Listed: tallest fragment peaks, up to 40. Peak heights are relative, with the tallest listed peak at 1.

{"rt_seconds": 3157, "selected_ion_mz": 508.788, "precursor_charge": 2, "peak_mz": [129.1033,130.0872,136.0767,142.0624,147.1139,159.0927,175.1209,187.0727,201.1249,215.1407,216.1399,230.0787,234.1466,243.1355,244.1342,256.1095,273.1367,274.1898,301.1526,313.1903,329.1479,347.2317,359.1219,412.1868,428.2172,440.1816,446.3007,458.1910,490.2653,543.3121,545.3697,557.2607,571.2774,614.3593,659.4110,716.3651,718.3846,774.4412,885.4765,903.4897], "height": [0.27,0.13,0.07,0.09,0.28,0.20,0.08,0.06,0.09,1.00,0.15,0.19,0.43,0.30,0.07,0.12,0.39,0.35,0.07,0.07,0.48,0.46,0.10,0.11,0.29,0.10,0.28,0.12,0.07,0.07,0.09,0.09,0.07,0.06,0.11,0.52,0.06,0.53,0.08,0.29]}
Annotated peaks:
* 215.1407 = a2
* 774.4412 = y7
* 329.1479 = internal N(+0.98)NV
* 347.2317 = y3
* 234.1466 = y2
* 243.1355 = b2
* 903.4897 = y8
* 428.2172 = internal N(+0.98)NVV
* 446.3007 = y4
* 147.1139 = y1
* 129.1033 = y1-H2O
* 230.0787 = internal N(+0.98)N
* 130.0872 = y1-NH3
* 458.1910 = internal EN(+0.98)NV
* 659.4110 = y6
* 359.1219 = internal EN(+0.98)N
* 201.1249 = internal LS
* 545.3697 = y5
* 885.4765 = y8-H2O
* 313.1903 = internal NVV
* 571.2774 = b5
Best hit: LEN(+0.98)NVVLSK (confidence 95%)
Modifications: deamidation on N3
Molecular formula: C44H77N11O16
Monoisotopic mass: 1015.5550 Da
Explained intensity: 68%
Cleavages seen: 8 of 8
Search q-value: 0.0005
Observed mass: 1015.561 Da

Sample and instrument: Origin (species): Bombyx mori. Experimental condition: material: whole animal; time: egg, freshly laid (white); stage: egg. The proteins had been digested by trypsin. For these measurements the instrument was Orbitrap Exploris 480 and fragmentation was done by HCD.